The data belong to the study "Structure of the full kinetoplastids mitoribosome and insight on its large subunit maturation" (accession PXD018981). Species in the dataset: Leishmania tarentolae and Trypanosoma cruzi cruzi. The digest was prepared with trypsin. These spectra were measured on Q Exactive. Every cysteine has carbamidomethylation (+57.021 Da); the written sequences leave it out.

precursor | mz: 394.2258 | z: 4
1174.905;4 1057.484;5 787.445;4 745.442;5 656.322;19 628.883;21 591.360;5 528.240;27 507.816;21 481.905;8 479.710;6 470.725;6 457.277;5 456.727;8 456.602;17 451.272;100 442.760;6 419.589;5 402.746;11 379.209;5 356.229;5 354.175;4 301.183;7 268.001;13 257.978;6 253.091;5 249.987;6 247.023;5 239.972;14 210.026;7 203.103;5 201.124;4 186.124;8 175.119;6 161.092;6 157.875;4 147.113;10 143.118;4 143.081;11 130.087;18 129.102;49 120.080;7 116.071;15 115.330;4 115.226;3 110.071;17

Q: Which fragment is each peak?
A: y1 at 175.119, y3 at 379.209, y5 at 591.360, y7²⁺ at 402.746, y8²⁺ at 451.272, y8³⁺ at 301.183, y9²⁺ at 507.816, y12²⁺ at 628.883, y12³⁺ at 419.589, y8-NH3²⁺ at 442.760, b7-NH3 at 656.322, a2 at 161.092, parent²⁺ at 787.445, internal-GK at 186.124, internal-GGKI at 356.229, immonium F at 120.080

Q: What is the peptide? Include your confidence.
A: STEGGKIPGRLVFGR
Probability correct: 0.99
Lower-ranked matches: none

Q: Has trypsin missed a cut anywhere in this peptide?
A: Uncut after K6 and R10; total 2.

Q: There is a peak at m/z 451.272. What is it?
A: The peak at m/z 451.272 comes from y8²⁺, that is, the last 8 residues (PGRLVFGR), charge 2+.

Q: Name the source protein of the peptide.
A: Uncharacterized protein (ECC02_000001, A0A7J6YJP9, Trypanosoma cruzi), residues 321 to 335; it is shared, with other genes numbering 1.